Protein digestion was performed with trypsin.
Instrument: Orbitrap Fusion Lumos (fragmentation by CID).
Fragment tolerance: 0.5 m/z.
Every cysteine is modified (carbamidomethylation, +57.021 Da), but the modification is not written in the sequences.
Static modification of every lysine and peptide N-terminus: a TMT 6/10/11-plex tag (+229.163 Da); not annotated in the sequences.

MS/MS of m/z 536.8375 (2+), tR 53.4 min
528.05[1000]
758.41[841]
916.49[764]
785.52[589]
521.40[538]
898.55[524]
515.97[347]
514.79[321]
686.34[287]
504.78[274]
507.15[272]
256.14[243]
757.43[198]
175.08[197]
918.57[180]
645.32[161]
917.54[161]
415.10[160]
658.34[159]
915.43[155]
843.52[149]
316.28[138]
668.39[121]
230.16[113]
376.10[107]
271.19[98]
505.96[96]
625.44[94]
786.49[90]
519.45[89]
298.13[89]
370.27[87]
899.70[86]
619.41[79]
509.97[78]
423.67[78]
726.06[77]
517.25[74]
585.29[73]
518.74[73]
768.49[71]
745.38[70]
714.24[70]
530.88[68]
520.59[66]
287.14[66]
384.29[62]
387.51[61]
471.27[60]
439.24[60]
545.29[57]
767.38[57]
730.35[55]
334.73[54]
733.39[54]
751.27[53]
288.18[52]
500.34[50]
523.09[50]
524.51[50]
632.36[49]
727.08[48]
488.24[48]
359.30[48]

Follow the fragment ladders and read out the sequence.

The 2+ precursor ion, m/z 536.8375, has neutral mass 1071.660 Da.

y-ion ladder, read starting at the C-terminus, from H2O plus a proton (19.018):
y1 175.08: +156.06 = R
y? 488.24: +313.16 = a gap, not read here
y? 545.29: +57.05 = G
y? 658.34: +113.05 = L/I
Last y -> MH+ (whole peptide): 414.33 = a gap, perhaps A + N, or G + Q, after taking off the terminal +229.16

b series (read from the N-terminus; start 1.007, a proton):
b1 287.14: +286.13 = G with the terminal +229.16
b2 415.10: +127.96 = Q
b4 585.29: +170.19 = a gap, perhaps A + V, or G + L/I
b5 686.34: +101.05 = T
b6 785.52: +99.18 = V
b7 898.55: +113.03 = L/I
Final b -> MH+ less water: 156.11 = R

Peptide match GQLGTVLR; calc. mass 1071.660 Da. The steps do not tell L from I, so the letters chosen there are not shown by the ladders.

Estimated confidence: firm, 99%
Peak labels:
175.08,y1
271.19,y2-17
287.14,b1
370.27,y3-17
415.10,b2
471.27,y4-17
488.24,y4
500.34,a3
528.05,precursor-18^2
545.29,y5
585.29,b4
658.34,y6
668.39,b5-18
686.34,b5
757.43,a6
767.38,b6-18
785.52,b6
898.55,b7
899.70,b7 iso1